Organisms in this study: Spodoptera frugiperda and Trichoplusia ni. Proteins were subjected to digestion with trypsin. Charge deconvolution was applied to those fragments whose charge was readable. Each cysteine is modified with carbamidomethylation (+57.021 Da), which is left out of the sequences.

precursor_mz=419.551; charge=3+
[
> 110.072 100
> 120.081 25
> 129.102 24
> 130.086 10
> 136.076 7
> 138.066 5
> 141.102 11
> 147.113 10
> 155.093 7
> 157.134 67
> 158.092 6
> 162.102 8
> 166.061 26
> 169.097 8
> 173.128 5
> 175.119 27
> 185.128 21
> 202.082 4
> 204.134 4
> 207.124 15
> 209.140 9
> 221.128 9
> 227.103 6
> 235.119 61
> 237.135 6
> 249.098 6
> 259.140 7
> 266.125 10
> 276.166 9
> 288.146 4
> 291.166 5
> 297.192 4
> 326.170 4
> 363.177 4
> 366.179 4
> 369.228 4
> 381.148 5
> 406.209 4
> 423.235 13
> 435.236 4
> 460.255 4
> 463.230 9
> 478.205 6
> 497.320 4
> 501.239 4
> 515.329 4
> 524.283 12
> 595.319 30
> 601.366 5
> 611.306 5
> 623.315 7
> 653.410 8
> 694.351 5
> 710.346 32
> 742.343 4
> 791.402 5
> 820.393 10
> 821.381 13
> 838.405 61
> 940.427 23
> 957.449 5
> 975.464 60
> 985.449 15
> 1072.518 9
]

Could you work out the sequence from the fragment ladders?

In neutral form, the 3+ precursor at m/z 419.551 has a mass of 1255.631 Da.

y series, read from the C-terminus, beginning at water plus a proton (19.018):
y1 175.119: +156.101 = R
y2 276.166: +101.047 = T
y3 423.235: +147.069 = F
y4 524.283: +101.048 = T
y5 595.319: +71.036 = A
y6 710.346: +115.027 = D
y7 838.405: +128.059 = Q
y8 975.464: +137.059 = H
y9 1072.518: +97.054 = P
Going from the last y ion to the whole peptide (MH+): 184.12 = a gap that fits A + L/I (order open)

Reading, N- to C-terminus: {184.12}PHQDATFTR (unresolved stretches are given as masses).

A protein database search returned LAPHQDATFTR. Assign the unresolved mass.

184.12 Da is LA, whose residues add up to 184.121.
Whole peptide: calculated 1255.631 Da, measured 1255.631.

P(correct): 0.99
Fragment ions: 110.072: Imm-H | 120.081: Imm-F | 141.102: internal AP-CO | 157.134: a_2 | 158.092: y_1-NH3 | 169.097: internal AP | 175.119: y_1 | 185.128: b_2 | 207.124: internal PH-CO | 235.119: internal PH | 259.140: y_2-NH3 | 266.125: internal HQ | 276.166: y_2 | 363.177: internal PHQ | 406.209: y_3-NH3 | 423.235: y_3 | 478.205: internal PHQD | 524.283: y_4 | 595.319: y_5 | 710.346: y_6 | 820.393: y_7-H2O | 821.381: y_7-NH3 | 838.405: y_7 | 957.449: y_8-H2O | 975.464: y_8 | 1072.518: y_9